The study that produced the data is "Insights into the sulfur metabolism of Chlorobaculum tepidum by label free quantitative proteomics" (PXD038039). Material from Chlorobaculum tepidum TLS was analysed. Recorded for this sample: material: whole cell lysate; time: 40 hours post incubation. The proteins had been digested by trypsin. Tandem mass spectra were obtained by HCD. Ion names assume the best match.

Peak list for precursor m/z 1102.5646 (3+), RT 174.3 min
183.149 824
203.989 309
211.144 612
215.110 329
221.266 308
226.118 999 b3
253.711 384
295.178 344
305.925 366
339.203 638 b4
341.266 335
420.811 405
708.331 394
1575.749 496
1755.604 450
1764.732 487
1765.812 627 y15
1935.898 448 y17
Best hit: GAPLIGASAGYTVVLGINEYTGDKAGFPEYFK (0.60)
Neutral mass: 3304.672 Da